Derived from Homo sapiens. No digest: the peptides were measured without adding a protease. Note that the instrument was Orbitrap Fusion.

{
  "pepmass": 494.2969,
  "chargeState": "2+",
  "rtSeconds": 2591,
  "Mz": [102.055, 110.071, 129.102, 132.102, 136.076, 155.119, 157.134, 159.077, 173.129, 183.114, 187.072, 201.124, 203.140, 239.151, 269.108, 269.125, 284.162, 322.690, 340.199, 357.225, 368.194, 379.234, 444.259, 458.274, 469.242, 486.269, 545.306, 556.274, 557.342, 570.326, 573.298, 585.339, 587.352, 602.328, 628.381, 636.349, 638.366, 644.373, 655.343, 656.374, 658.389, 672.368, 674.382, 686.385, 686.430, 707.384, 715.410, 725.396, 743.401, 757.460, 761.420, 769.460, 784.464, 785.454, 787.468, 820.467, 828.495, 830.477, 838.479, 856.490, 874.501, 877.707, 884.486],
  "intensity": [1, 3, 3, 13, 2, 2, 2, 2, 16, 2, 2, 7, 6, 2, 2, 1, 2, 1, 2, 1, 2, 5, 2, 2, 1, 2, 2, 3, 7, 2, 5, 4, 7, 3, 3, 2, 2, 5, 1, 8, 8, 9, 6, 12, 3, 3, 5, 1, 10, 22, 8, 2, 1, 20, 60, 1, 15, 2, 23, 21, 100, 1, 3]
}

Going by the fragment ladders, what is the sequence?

With m/z 494.2969 and charge 2+, the precursor has a neutral mass of 986.579 Da.

y series, reading in from the C-terminus, initial value water plus a proton (19.018):
y1 132.102: +113.084 = L/I
y2 203.140: +71.038 = A
y 587.352: +384.212 = residues not identified by this step
y 787.468: +200.116 = a gap that could be L/I + S, or T + V
y 874.501: +87.033 = S
Between the last y ion and the whole peptide (MH+): 113.09 = L/I

The b series goes from the N-terminus, and its starting value is a proton (1.007):
b2 201.124: +200.117 = a gap that could be L/I + S, or T + V
b 557.342: +356.218 = residues not identified by this step
b 686.385: +129.043 = E
b 785.454: +99.069 = V
b 856.490: +71.036 = A
Step from the last b ion to MH+ less water: 113.09 = L/I

The complement of y 587.352 lies 156.10 from b 557.342: R

The steps fix LS[gap 200.116]REVAL, where a mass stands for residues that they leave open. I and L are not distinguished.

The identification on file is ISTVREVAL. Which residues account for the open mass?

200.116: TV, 200.116 by calculation
Its calculated mass is 986.576 Da, and the precursor gives 986.579.

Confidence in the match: 90%
Marked peaks: 874.501 -> y8; 787.468 -> y7; 838.479 -> b8-H2O; 757.460 -> a7; 856.490 -> b8; 785.454 -> b7; 173.129 -> a2; 828.495 -> a8; 132.102 -> y1; 686.385 -> b6; 658.389 -> a6; 201.124 -> b2; 557.342 -> b5; 587.352 -> y5; 203.140 -> y2; 570.326 -> y5-NH3; 486.269 -> int TVRE; 284.162 -> b3-H2O; 769.460 -> y7-H2O; 183.114 -> b2-H2O; 444.259 -> int STVR; 357.225 -> int TVR; 102.055 -> imm(E)